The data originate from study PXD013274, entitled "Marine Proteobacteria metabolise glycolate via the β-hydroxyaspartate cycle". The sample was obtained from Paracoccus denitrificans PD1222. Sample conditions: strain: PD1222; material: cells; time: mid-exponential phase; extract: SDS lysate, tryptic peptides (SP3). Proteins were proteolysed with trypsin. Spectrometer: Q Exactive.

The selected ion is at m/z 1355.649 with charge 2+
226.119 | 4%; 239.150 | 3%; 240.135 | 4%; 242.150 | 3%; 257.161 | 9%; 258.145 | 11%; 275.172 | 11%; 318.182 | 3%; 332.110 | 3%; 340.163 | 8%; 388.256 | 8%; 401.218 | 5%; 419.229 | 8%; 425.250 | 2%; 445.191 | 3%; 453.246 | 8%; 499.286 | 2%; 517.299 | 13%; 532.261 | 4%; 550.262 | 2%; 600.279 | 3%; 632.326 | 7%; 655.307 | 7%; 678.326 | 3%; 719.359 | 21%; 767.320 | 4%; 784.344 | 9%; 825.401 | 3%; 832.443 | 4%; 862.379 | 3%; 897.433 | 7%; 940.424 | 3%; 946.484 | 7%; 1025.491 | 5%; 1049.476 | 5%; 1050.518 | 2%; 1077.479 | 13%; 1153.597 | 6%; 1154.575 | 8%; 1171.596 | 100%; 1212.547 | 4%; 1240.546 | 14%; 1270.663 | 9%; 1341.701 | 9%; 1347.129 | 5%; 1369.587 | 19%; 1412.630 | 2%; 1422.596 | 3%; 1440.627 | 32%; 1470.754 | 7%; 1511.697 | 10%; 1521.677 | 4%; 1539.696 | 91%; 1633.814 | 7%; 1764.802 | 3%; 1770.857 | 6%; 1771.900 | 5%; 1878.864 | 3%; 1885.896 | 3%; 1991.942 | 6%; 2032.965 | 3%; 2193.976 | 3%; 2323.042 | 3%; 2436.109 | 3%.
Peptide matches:
#1 AVFTMQFDHYEAVPQNISDEIQK: 0.99
Mods: none
Chemical formula: C121H180N30O39S
Matched intensity: 90%
Bond coverage: 17 of 22
Protein match: Elongation factor G (fusA, A1B023)
Peak labels: y2 = 275.17; y3 = 388.26; y4 = 517.30; y5 = 632.33; y6 = 719.36; y7 = 832.44; y8 = 946.48; y10 = 1171.60; y11 = 1270.66; y12 = 1341.70; y13 = 1470.75; y14 = 1633.81; y15 = 1770.86; y16 = 1885.90; y17 = 2032.97; b3 = 318.18; b4 = 419.23; b6 = 678.33; b7 = 825.40; b8 = 940.42; b9 = 1077.48; b10 = 1240.55; b11 = 1369.59; b12 = 1440.63; b13 = 1539.70; b15 = 1764.80; b16 = 1878.86; b17 = 1991.94; b19 = 2193.98; b20 = 2323.04; b21 = 2436.11; y2-H2O = 257.16; y2-NH3 = 258.15; y4-H2O = 499.29; y10-H2O = 1153.60; y10-NH3 = 1154.58; b4-H2O = 401.22; b5-H2O = 532.26; b13-H2O = 1521.68; a10 = 1212.55; a12 = 1412.63; a13 = 1511.70; parent-NH3^2 = 1347.13; internal PQ = 226.12; internal IQ = 242.15; internal SDE = 332.11; internal PQN = 340.16; internal ISDE = 445.19; internal PQNI = 453.25; internal PQNISD = 655.31